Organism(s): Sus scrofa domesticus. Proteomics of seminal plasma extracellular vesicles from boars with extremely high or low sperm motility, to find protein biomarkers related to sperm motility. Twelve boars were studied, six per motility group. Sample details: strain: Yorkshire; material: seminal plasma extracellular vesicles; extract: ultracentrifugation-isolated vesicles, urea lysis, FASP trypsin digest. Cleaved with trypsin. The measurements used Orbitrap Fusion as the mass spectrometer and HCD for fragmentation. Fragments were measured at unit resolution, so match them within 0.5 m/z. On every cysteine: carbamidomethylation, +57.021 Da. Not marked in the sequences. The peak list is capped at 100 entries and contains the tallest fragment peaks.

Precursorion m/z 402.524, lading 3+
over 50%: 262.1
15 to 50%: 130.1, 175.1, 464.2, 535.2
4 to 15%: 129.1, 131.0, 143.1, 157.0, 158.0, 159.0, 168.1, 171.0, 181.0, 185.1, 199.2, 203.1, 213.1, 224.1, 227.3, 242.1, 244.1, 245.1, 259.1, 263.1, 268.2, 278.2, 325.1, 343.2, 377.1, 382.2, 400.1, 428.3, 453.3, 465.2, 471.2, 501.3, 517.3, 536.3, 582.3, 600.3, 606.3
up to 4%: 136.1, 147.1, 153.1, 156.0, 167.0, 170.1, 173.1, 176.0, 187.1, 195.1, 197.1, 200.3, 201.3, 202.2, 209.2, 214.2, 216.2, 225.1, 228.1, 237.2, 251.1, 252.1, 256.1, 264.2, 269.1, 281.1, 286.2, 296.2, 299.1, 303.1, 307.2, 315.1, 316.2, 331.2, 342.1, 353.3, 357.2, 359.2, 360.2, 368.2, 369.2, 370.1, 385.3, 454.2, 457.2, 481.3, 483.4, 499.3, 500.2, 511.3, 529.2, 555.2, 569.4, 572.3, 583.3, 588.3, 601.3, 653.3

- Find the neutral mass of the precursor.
  1204.550 Da, the result of (m/z minus 1.00728) times 3.

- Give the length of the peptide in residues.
  Peptide length = 12 residues.

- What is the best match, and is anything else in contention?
  TPSGWAAASDSR (confidence 99%)

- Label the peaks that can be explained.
  y1-NH3+ at 158.0; imm(W) at 159.0; y1+ at 175.1; b2+ at 199.2; y2-H2O+ at 244.1; y2-NH3+ at 245.1; y2+ at 262.1; b3+ at 286.2; b4+ at 343.2; y3+ at 377.1; y4+ at 464.2; y4+ isotope at 465.2; a5+ at 501.3; b5+ at 529.2; y5+ at 535.2; y5+ isotope at 536.3; b6-H2O+ at 582.3; b6-H2O+ isotope at 583.3; b6+ at 600.3; b6+ isotope at 601.3; y6+ at 606.3

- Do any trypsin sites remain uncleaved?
  There are none.